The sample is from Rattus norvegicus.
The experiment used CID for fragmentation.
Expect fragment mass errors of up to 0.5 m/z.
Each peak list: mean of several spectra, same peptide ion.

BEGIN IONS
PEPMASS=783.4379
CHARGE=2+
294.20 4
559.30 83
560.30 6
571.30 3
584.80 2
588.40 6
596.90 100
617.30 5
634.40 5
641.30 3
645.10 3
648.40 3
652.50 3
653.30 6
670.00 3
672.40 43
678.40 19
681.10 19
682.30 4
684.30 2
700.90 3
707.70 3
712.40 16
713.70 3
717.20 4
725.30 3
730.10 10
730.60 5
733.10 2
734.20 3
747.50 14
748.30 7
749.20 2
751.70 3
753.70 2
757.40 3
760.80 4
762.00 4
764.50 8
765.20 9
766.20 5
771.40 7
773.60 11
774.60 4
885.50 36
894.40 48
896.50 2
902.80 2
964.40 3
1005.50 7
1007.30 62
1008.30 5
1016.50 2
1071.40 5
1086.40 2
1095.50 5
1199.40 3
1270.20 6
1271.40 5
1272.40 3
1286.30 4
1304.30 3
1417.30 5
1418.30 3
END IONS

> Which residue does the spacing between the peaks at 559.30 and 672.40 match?
Between the peaks lies a gap of 113.10, matching leucine or isoleucine (L/I), for which the residue mass is 113.08.

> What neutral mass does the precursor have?
First m/z − 1.00728, then × 2: 1564.861 Da.

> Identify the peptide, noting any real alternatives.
{"Q[-17.0265]VYPPINVLPSLSR": "99%"}

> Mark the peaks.
559.30  y5
672.40  y6
771.40  y7
885.50  y8
1095.50  y10
596.90  y11++
678.40  y12++
681.10  b6
894.40  b8
1007.30  b9
653.30  a6
560.30  y5 isotope
1008.30  b9 isotope